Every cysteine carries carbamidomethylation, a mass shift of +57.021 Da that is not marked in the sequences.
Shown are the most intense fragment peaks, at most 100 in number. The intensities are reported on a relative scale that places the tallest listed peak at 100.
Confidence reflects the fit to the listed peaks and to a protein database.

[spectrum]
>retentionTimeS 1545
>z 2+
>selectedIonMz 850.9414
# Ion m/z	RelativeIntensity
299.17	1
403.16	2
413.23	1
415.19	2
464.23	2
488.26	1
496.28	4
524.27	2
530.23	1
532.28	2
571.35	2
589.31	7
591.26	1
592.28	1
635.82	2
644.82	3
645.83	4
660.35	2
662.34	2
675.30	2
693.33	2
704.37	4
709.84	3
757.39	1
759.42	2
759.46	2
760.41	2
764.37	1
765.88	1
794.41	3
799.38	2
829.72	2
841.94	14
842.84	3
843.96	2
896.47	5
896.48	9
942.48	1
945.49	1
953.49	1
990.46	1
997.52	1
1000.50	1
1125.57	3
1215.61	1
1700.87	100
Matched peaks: y5 488.26, y6 +T 589.31, y8 +GL 759.42, y9 +H 896.47, y10 +T 997.52, y11 +Q 1125.57, y12^2 +Y 644.82, y14^2 +IE 765.88, y15^2 +G 794.41, b4 413.23, b6 +YQ 704.37, b8 +TH 942.48, b12^2 635.82, b13-H2O^2 662.34, prec-H2O^2 841.94, prec 1700.87
Assignment: IGIEYQTHGLTGANAR
Assignment confidence: secure, 99%
Modifications: none
Elemental formula: C73H117N23O24
Calculated mass: 1699.8642 Da
Bond coverage: 10 of 15
Protein: Peptidase, M24 family (BruAb1_1520, Q57BY6)
Protein positions: 112-127
Organism: Brucella abortus
Measured neutral mass: 1699.868 Da
Stretches of unproven order: I3-E4, G9-L10, A13-R16

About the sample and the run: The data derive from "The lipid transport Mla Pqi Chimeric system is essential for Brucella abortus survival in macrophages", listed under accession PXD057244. The sample material stems from Brucella abortus. Conditions of this sample: material: cell lysate; extract: Strep-tag affinity pull-down of MpcA (MagStrep XT beads). The enzyme used for digestion was trypsin. Analysis was carried out on timsTOF Pro.